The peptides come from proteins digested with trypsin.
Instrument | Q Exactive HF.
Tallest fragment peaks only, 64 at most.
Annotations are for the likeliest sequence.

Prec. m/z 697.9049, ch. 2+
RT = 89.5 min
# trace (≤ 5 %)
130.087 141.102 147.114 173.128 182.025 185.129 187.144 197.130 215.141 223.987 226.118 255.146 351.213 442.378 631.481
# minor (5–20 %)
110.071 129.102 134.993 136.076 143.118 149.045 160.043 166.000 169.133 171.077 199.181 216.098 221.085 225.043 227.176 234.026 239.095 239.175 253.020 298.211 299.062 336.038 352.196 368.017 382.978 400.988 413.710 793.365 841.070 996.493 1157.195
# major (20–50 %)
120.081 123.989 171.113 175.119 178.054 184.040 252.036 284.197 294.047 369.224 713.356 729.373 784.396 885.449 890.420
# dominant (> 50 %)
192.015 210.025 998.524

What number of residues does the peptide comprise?
Number of residues: 13.

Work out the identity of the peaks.
175.119 → y_1 +R
369.224 → y_3 +PP
713.356 → y_6 +SQE
784.396 → y_7 +A
885.449 → y_8 +T
998.524 → y_9 +L
171.113 → b_2 +VA
284.197 → b_3 +L
255.146 → y_2-NH3
351.213 → y_3-H2O
352.196 → y_3-NH3
143.118 → a_2
298.211 → internal ALL

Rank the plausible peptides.
VALLLTASQEPPR
Match confidence: 0.99

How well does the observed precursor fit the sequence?
The deviation from the calculated m/z of 697.9037 is +1.7 ppm.